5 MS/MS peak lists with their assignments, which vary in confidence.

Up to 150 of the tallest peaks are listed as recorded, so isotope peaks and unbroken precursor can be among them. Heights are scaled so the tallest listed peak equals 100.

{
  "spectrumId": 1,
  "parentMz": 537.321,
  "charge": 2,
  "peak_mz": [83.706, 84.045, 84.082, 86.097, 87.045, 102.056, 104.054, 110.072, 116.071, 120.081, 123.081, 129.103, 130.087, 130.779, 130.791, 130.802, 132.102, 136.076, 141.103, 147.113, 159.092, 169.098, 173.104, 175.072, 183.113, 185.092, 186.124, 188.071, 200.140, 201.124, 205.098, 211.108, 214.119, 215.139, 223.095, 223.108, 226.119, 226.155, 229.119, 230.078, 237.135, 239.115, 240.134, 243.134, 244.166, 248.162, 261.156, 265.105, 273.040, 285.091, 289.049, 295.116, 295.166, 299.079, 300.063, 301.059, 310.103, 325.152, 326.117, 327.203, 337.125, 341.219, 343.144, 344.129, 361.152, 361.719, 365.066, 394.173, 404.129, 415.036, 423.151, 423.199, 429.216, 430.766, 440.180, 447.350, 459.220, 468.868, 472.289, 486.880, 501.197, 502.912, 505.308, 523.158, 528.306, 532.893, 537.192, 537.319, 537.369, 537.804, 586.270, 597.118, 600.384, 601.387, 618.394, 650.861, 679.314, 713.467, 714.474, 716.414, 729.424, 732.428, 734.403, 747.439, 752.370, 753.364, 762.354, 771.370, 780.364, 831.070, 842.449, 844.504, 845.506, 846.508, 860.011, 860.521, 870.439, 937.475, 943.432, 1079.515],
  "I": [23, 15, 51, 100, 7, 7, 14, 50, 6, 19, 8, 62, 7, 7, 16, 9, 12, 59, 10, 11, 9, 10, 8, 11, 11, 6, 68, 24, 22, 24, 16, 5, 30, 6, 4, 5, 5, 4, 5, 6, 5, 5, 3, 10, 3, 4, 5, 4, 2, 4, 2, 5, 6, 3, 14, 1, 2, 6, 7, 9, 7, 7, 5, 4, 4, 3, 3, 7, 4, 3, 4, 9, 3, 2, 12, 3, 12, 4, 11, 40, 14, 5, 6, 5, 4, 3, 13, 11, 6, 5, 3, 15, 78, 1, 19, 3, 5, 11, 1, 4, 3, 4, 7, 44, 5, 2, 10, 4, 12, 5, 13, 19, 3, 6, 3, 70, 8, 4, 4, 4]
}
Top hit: NVLELTRTK [fairly confident, 95%]
Calculated mass: 1072.6241 Da; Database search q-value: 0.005; Protein match: Pseudouridylate synthase TRUB1 (TRUB1, Q8WWH5); Taxon: Homo sapiens
Ions assigned: [(147.113, "y1"), (248.162, "y2"), (505.308, "y4"), (618.394, "y5"), (747.439, "y6"), (860.521, "y7"), (430.766, "y7(2+)"), (214.119, "b2"), (327.203, "b3"), (129.103, "y1-18"), (130.087, "y1-17"), (600.384, "y5-18"), (729.424, "y6-18"), (186.124, "a2"), (537.319, "precursor(2+)"), (472.289, "int(LTRT)"), (84.045, "imm. E-18"), (84.082, "imm. K-17"), (86.097, "imm. L/I"), (102.056, "imm. E"), (601.387, "y5-18 13C")]

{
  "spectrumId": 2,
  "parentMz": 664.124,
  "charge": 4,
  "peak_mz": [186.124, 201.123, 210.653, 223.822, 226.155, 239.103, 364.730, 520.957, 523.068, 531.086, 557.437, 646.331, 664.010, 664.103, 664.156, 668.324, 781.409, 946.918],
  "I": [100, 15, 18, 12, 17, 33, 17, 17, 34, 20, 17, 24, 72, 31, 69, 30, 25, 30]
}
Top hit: GKKGKVGKSRRDKFYHLAKETGY [tentative, 60%]
Ions assigned: [(239.103, "y2"), (668.324, "y6"), (781.409, "y7"), (186.124, "b2")]

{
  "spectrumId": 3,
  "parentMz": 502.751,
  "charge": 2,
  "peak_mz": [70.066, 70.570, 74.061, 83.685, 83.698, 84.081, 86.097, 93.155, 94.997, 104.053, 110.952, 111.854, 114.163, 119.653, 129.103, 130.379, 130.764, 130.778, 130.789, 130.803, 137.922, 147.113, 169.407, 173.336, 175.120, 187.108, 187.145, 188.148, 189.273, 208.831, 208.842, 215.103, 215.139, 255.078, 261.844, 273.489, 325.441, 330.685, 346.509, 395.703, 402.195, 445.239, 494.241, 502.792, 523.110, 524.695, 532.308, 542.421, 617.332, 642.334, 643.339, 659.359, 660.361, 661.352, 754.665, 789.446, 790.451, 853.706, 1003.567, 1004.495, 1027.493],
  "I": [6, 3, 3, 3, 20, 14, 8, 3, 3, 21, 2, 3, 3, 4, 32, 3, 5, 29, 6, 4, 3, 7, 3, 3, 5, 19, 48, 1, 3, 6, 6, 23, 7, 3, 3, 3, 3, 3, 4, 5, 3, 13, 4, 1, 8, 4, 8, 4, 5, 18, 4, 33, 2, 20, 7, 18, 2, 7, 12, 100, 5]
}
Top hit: no confident match

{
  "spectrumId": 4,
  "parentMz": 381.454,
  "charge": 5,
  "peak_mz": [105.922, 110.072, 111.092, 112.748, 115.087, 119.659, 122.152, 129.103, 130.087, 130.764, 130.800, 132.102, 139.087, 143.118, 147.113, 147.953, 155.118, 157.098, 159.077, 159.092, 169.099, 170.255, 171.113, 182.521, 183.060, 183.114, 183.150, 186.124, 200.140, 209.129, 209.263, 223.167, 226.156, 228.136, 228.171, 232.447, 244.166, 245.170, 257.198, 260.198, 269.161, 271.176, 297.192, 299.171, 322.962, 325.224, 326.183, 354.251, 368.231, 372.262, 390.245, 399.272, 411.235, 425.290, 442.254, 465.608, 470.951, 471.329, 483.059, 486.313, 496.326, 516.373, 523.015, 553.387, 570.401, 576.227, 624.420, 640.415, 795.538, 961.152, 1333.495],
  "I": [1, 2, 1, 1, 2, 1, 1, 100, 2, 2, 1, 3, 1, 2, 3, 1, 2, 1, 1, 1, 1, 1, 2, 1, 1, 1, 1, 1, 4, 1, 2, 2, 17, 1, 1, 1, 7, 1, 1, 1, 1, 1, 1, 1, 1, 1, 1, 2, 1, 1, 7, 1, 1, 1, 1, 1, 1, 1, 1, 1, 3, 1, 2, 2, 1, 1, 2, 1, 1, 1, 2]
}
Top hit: KAAKPKAAKPKAAKPKAAK [fairly confident, 85%]
Calculated mass: 1902.2255 Da; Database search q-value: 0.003; Protein match: Histone H1.5 (H1-5, P16401); Taxon: Homo sapiens
Ions assigned: [(147.113, "y1"), (640.415, "y13(2+)"), (200.140, "b2"), (271.176, "b3"), (399.272, "b4"), (496.326, "b5"), (624.420, "b6"), (129.103, "y1-18"), (130.087, "y1-17"), (183.114, "b2-17")]

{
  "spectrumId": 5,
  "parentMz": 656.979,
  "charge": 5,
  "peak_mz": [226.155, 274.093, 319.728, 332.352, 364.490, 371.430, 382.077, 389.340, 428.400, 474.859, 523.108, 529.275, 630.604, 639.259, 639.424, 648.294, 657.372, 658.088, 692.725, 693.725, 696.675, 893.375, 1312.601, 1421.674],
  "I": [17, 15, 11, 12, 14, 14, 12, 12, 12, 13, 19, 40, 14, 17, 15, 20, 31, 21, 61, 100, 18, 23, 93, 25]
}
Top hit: unassigned

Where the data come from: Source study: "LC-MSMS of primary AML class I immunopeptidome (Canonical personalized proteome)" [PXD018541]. The sample comes from Homo sapiens. The peptides were measured without protease digestion. Tandem mass spectra were obtained on Q Exactive HF.